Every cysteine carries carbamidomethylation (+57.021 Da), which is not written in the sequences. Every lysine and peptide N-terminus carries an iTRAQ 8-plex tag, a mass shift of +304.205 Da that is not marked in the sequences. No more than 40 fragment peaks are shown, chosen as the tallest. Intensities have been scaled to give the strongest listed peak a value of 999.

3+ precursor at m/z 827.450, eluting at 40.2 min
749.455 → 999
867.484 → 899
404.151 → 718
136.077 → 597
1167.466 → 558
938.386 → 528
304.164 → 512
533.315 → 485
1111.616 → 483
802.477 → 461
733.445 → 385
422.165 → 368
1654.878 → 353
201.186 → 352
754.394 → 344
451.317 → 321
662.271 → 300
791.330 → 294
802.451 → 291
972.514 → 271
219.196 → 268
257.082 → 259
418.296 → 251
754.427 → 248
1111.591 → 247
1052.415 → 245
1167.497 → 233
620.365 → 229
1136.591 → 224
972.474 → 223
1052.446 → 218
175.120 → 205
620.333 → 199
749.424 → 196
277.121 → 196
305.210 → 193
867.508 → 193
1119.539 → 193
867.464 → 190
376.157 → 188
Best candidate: QTGYLPFIFEGSSPGSGK 90%
Neutral mass: 2479.328 Da
Assignments:
749.455 → 999 (y5)
867.484 → 899 (b5)
404.151 → 718 (unassigned)
136.077 → 597 (immonium Y)
1167.466 → 558 (unassigned)
938.386 → 528 (unassigned)
304.164 → 512 (unassigned)
533.315 → 485 (unassigned)
1111.616 → 483 (b7)
802.477 → 461 (unassigned)
733.445 → 385 (unassigned)
422.165 → 368 (unassigned)
1654.878 → 353 (unassigned)
201.186 → 352 (unassigned)
754.394 → 344 (b4)
451.317 → 321 (y1)
662.271 → 300 (unassigned)
791.330 → 294 (unassigned)
802.451 → 291 (unassigned)
972.514 → 271 (unassigned)
219.196 → 268 (unassigned)
257.082 → 259 (unassigned)
418.296 → 251 (unassigned)
754.427 → 248 (unassigned)
1111.591 → 247 (unassigned)
1052.415 → 245 (unassigned)
1167.497 → 233 (unassigned)
620.365 → 229 (unassigned)
1136.591 → 224 (unassigned)
972.474 → 223 (unassigned)
1052.446 → 218 (unassigned)
175.120 → 205 (unassigned)
620.333 → 199 (unassigned)
749.424 → 196 (unassigned)
277.121 → 196 (unassigned)
305.210 → 193 (cleaved tag)
867.508 → 193 (unassigned)
1119.539 → 193 (unassigned)
867.464 → 190 (unassigned)
376.157 → 188 (unassigned)

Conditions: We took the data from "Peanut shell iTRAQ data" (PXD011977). The material is from Arachis hypogaea. Sample details: run type: fraction series; material: shell; extract: high-pH reversed-phase peptide fraction; itraq channels: mixed treatment conditions. Protein digestion was performed with trypsin. Note that the instrument was TripleTOF 5600.